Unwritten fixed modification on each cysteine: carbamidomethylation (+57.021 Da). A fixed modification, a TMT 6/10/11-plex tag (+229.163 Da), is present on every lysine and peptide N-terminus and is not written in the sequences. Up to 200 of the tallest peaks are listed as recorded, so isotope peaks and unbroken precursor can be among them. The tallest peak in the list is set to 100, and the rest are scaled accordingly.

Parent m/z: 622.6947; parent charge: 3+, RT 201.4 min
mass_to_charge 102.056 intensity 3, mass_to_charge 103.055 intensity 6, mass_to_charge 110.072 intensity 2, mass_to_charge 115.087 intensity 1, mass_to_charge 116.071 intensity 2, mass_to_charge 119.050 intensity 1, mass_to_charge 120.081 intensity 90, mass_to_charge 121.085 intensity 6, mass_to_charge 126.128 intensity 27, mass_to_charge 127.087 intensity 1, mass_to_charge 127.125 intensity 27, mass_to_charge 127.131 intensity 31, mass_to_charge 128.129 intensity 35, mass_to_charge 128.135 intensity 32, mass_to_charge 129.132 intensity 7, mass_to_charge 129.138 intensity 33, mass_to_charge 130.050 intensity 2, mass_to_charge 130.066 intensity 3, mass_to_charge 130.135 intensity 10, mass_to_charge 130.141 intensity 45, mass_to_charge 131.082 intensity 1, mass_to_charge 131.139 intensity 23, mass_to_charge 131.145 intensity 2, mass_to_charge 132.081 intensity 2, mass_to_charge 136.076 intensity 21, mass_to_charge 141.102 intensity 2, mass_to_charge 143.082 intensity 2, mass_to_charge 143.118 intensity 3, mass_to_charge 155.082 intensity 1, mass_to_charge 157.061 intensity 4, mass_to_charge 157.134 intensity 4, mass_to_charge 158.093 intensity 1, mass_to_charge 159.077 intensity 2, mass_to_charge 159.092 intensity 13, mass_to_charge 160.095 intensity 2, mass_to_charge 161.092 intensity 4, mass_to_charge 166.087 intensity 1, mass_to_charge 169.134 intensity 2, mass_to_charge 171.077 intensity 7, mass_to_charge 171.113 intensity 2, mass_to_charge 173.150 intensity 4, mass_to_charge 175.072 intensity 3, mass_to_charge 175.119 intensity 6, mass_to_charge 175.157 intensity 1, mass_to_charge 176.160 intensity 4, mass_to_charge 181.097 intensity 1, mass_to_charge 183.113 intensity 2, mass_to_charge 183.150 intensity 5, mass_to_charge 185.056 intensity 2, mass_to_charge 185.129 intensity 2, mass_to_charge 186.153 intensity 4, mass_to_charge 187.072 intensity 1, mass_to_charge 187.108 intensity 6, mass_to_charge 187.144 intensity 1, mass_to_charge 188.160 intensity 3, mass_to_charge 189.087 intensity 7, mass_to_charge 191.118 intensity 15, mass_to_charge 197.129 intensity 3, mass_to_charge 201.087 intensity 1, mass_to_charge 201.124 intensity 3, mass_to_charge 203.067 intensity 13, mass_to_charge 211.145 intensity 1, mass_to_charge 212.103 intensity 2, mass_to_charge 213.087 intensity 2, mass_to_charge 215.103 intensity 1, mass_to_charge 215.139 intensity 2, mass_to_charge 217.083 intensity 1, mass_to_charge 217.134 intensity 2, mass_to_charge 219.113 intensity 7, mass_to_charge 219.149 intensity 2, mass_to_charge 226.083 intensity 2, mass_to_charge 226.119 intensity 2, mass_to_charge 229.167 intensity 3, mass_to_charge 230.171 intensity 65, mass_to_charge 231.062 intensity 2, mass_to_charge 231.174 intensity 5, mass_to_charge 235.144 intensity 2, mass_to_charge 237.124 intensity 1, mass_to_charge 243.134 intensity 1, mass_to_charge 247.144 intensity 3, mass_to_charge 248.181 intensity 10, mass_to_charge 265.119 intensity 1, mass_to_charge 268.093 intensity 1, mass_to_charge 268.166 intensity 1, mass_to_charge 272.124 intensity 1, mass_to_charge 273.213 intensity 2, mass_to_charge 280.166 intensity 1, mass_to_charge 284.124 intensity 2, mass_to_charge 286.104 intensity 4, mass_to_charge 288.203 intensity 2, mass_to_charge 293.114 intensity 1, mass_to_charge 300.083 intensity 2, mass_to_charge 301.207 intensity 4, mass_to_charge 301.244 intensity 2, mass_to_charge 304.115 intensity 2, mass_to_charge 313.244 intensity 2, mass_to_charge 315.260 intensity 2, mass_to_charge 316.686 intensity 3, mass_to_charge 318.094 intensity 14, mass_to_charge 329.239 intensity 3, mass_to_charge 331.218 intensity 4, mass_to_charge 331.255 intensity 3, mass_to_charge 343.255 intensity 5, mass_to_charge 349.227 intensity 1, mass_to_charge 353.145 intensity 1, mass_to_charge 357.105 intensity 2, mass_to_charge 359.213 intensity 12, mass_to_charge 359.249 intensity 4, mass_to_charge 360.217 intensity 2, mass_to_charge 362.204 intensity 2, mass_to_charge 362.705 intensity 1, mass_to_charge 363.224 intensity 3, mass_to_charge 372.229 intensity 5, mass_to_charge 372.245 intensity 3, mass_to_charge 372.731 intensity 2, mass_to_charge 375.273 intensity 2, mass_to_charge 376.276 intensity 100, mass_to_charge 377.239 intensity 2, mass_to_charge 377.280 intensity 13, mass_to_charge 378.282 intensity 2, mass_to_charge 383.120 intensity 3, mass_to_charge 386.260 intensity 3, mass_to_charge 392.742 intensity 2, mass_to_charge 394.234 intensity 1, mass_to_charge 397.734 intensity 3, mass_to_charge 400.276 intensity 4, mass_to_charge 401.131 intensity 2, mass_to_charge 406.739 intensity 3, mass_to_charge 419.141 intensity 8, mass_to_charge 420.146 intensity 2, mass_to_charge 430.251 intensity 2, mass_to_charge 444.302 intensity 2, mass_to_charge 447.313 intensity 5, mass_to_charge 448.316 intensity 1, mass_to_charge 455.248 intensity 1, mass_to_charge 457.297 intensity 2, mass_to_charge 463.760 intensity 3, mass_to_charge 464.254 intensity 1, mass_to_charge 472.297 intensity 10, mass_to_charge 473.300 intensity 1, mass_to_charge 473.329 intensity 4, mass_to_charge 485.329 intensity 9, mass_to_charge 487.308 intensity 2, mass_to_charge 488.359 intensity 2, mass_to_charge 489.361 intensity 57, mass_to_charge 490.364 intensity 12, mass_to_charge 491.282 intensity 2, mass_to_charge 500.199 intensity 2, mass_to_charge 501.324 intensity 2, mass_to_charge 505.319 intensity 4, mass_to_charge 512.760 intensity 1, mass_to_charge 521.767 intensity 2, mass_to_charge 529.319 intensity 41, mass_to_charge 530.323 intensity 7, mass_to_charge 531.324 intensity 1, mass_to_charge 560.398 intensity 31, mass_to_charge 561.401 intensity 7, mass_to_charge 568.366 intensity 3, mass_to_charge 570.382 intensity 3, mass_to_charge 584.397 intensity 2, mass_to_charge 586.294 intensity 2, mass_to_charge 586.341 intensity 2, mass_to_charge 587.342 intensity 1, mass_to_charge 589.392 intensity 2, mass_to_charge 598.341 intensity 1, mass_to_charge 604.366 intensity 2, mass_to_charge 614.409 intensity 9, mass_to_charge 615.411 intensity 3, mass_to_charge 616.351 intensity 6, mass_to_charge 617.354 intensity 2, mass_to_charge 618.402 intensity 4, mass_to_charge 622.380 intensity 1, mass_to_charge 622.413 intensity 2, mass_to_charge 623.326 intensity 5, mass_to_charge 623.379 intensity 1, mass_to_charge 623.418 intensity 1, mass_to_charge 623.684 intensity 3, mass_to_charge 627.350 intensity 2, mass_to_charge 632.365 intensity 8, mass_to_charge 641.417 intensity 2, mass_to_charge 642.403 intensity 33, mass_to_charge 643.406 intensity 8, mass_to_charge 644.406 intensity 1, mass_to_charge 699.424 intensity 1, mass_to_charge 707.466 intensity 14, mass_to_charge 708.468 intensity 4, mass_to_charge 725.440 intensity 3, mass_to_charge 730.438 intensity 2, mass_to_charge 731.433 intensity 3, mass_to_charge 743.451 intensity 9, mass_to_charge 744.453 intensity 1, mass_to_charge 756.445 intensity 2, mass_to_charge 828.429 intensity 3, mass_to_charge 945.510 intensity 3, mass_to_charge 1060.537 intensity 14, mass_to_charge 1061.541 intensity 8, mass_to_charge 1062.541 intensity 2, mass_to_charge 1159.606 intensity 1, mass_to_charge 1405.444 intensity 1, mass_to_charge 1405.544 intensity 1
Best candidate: ELGITSDDVFALK, probability 99%
Intensity explained: 75% | Cleavages seen: 11 of 12 | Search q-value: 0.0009 | Neutral mass: 1865.062 Da
Fragment annotation:
imm(E): 102.056
imm(F): 120.081
imm(F) isotope: 121.085
reporter: 126.128
reporter: 127.125
reporter: 127.131
reporter: 128.129
reporter: 128.135
reporter: 129.132
reporter: 129.138
reporter: 130.135
reporter: 130.141
reporter: 131.139
reporter: 131.145
internal-LG-28: 143.118
internal-AL-28: 157.134
internal-TS-28: 161.092
internal-TS-18: 171.077
internal-LG: 171.113
internal-SD-28: 175.072
internal-SD-18: 185.056
internal-AL: 185.129
internal-DV-28: 187.108
internal-IT-28: 187.144
internal-TS: 189.087
internal-FA-28: 191.118
internal-IT-18: 197.129
internal-SD: 203.067
internal-DV: 215.103
internal-IT: 215.139
internal-FA: 219.113
internal-VF-28: 219.149
cleaved tag: 230.171
internal-DD: 231.062
cleaved tag isotope: 231.174
internal-VF: 247.144
internal-TSD-18: 286.104
internal-SDD-18: 300.083
internal-TSD: 304.115
internal-SDD: 318.094
a1: 331.218
b1: 359.213
y1-17: 359.249
b1 isotope: 360.217
y1: 376.276
y1 isotope: 377.280
y1 2nd isotope: 378.282
internal-TSDD: 419.141
internal-TSDD isotope: 420.146
a2: 444.302
b2: 472.297
b2 isotope: 473.300
y2: 489.361
y2 isotope: 490.364
a3: 501.324
b3: 529.319
b3 isotope: 530.323
b3 2nd isotope: 531.324
y3: 560.398
y3 isotope: 561.401
a4: 614.409
a4 isotope: 615.411
b4: 642.403
b4 isotope: 643.406
b4 2nd isotope: 644.406
y4: 707.466
y4 isotope: 708.468
b5-18: 725.440
b5: 743.451
b5 isotope: 744.453
b7: 945.510
b8: 1060.537
b8 isotope: 1061.541
b8 2nd isotope: 1062.541
b9: 1159.606

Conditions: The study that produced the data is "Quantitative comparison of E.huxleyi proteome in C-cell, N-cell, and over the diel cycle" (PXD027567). Biological source: Emiliania huxleyi. Enzyme used for proteolysis: trypsin. Instrument and fragmentation method: Q Exactive HF, HCD.